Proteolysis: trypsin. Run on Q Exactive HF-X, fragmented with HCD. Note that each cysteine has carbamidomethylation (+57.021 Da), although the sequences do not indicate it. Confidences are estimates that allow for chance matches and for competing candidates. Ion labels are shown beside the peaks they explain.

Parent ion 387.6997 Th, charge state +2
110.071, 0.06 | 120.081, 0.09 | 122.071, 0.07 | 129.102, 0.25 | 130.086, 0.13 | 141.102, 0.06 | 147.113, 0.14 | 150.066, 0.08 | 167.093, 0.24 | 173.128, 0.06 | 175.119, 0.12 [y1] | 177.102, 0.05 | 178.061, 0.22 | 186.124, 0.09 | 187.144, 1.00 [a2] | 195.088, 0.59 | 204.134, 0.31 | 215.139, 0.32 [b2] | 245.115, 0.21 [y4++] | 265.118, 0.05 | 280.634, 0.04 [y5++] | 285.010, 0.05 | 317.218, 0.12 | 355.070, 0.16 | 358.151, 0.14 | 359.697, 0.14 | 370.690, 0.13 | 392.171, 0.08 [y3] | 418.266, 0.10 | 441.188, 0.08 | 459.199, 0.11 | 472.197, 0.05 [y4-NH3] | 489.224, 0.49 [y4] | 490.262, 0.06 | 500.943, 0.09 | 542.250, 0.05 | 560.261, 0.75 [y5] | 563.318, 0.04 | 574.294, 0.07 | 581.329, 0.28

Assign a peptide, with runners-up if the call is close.
TIAPGCR
Chance of being right: 0.98
Probably mixed in: GHYTIGK, charge 2, m/z 388.21; its peaks: y1 147.113, b2 195.088, y2 204.134, y3 317.218, b3 358.151, y4 418.266, b4 459.199, y5 581.329